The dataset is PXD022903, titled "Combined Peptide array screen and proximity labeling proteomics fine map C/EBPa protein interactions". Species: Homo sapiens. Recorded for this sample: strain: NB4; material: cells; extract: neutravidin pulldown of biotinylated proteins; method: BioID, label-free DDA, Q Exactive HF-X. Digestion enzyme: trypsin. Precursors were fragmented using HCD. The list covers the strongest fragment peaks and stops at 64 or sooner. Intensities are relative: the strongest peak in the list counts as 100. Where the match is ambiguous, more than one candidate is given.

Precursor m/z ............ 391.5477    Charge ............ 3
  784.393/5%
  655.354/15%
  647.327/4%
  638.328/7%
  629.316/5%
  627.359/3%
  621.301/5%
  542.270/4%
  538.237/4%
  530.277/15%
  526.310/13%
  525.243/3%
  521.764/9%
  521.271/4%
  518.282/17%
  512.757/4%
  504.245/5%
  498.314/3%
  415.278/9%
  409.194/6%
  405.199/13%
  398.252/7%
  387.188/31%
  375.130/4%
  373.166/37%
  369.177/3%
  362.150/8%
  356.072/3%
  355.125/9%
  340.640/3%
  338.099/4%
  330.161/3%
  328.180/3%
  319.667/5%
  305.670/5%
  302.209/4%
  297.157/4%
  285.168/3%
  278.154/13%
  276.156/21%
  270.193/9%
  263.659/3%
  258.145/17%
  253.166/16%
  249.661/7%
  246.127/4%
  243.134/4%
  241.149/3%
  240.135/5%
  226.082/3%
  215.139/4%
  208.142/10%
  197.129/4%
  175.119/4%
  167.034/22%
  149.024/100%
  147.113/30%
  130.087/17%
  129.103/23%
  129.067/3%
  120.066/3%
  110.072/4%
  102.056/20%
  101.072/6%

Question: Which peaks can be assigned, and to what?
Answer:
| m/z | ion |
|---|---|
| 147.113 | y1 +K |
| 276.156 | y2 +E |
| 405.199 | y3 +E |
| 518.282 | y4 +I |
| 647.327 | y5 +E |
| 530.277 | y8++ +RQQ |
| 270.193 | b2 +IR |
| 398.252 | b3 +Q |
| 526.310 | b4 +Q |
| 263.659 | b4++ |
| 655.354 | b5 +E |
| 328.180 | b5++ |
| 129.103 | y1-H2O |
| 130.087 | y1-NH3 |
| 258.145 | y2-H2O |
| 387.188 | y3-H2O |
| 629.316 | y5-H2O |
| 521.271 | y8-H2O++ |
| 521.764 | y8-NH3++ |
| 253.166 | b2-NH3 |
| 638.328 | b5-NH3 |
| 319.667 | b5-NH3++ |
| 498.314 | a4 |
| 627.359 | a5 |
| 215.139 | internal EI-CO |
| 243.134 | internal EI |
| 285.168 | internal RQ |
| 542.270 | internal RQQE |
| 101.072 | immonium Q |
| 102.056 | immonium E |

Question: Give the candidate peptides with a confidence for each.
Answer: IRQQEIEEK
Probability: 0.99
Other contenders: none

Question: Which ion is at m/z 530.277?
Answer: m/z 530.277, ion y8++, the last 8 residues (RQQEIEEK), charge 2+.

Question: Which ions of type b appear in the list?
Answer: b2, b3, b4 and b5.

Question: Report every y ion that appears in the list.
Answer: y1, y2, y3, y4, y5 and y8.